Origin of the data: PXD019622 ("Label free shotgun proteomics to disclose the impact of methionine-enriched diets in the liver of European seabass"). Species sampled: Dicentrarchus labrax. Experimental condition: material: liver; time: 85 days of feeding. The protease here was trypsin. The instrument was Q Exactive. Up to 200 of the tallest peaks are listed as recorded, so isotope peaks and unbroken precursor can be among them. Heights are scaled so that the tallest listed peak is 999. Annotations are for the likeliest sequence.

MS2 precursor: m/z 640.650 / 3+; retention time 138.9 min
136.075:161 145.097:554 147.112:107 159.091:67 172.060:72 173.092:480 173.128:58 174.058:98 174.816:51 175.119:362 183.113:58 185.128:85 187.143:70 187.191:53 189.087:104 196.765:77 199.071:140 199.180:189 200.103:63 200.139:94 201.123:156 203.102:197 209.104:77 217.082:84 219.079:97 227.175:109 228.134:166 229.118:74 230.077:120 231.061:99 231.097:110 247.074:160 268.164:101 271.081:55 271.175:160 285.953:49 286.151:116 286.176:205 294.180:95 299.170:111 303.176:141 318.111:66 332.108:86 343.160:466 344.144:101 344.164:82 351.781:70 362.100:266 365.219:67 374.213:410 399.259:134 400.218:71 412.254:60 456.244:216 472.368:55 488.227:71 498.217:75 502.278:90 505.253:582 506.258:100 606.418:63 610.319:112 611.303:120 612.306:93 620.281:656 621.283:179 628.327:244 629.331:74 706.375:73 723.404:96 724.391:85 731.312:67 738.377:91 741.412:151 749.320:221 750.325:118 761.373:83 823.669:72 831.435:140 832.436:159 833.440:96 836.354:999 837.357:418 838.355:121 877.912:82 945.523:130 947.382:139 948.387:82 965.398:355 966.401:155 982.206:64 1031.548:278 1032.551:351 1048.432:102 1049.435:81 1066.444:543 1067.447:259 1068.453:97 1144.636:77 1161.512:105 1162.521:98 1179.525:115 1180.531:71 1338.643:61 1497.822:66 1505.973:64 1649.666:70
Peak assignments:
175.119	y1
303.176	y2
374.213	y3
505.253	y4
620.281	y5
749.320	y6
836.354	y7
965.398	y8
1066.444	y9
1179.525	y10
173.092	b2
286.176	b3
399.259	b4
628.327	b6
741.412	b7
286.151	y2-NH3
488.227	y4-NH3
731.312	y6-H2O
947.382	y8-H2O
1048.432	y9-H2O
1161.512	y10-H2O
268.164	b3-H2O
610.319	b6-H2O
611.303	b6-NH3
723.404	b7-H2O
724.391	b7-NH3
145.097	a2
185.128	internal AL
189.087	internal ES-CO
199.071	internal ES-H2O
199.180	internal LL-CO
200.103	internal AQ
200.139	internal LN-CO
201.123	internal DL-CO
203.102	internal TE-CO
217.082	internal ES
227.175	internal LL
228.134	internal LN
229.118	internal DL
230.077	internal ND
231.097	internal TE
318.111	internal DMA
332.108	internal SED
343.160	internal LND
412.254	internal ALLN
456.244	internal LLND
344.164	internal LND isotope
506.258	y4 isotope
612.306	b6-NH3 isotope
621.283	y5 isotope
629.331	b6 isotope
750.325	y6 isotope
837.357	y7 isotope
838.355	y7 2nd isotope
948.387	y8-H2O isotope
966.401	y8 isotope
1049.435	y9-H2O isotope
1067.447	y9 isotope
1068.453	y9 2nd isotope
1162.521	y10-H2O isotope
1180.531	y10 isotope
Match: TALLNDLLTESEDMAQR
How sure: 99%
PTMs: none
Chemical formula: C79H134N22O31S
Calculated monoisotopic mass: 1918.9306 Da
Species: Dicentrarchus labrax
Measured neutral mass: 1918.928 Da
Probably co-isolated: MDDLAGGLISLSELHAFK [z=3] - y1 147.112, b2 247.074, y2 294.180, b3 362.100, y3 365.219, y4 502.278, y7 831.435, y9 1031.548, y10 1144.636